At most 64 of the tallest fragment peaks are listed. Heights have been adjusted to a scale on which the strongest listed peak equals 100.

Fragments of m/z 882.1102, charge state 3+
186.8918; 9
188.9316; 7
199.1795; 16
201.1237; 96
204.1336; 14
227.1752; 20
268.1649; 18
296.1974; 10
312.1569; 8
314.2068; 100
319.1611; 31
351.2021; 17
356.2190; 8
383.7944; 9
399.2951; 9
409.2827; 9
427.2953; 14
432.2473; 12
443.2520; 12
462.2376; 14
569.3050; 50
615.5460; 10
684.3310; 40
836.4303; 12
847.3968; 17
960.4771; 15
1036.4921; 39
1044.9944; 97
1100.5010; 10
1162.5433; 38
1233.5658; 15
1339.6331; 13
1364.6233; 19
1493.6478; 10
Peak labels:
m/z 199.1795: internal II-CO
m/z 201.1237: b2
m/z 204.1336: y2
m/z 227.1752: internal II
m/z 268.1649: internal PGI
m/z 296.1974: b3-H2O
m/z 314.2068: b3
m/z 319.1611: y3
m/z 356.2190: internal IIE
m/z 399.2951: a4
m/z 409.2827: b4-H2O
m/z 427.2953: b4
m/z 432.2473: y4
m/z 569.3050: y5
m/z 684.3310: y6
m/z 847.3968: y7
m/z 960.4771: y8
m/z 1036.4921: y19-NH3 2+
m/z 1044.9944: y19 2+
m/z 1100.5010: y20-H2O 2+
m/z 1162.5433: y10
m/z 1233.5658: y11
m/z 1364.6233: y12
m/z 1493.6478: y13
Match: SIIIEPGITLNEMASDIYN[Deamidated]HIDGK (prob. 99%)
Modifications: deamidation on N19; Molecular formula: C116H186N28O40S; Backbone bonds with an ion: 15 of 23; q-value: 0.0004; Protein: Uncharacterized protein YxbA (yxbA, P46325); Species: Bacillus subtilis; Residues the ladder does not order: S1-I2, P6-N11, S15-D16, G23-K24

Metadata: Species listed for the study: Escherichia coli and Bacillus subtilis subsp. subtilis 6051-HGW. Recorded for this sample: strain: ATCC 6051; material: cells; medium: Bacillus minimal medium with glucose; treatment: glucose-2-13C labeling; dose: 0% 13C2 glucose (natural abundance). enzyme=trypsin. Instrument: Q Exactive Plus; fragmentation: HCD.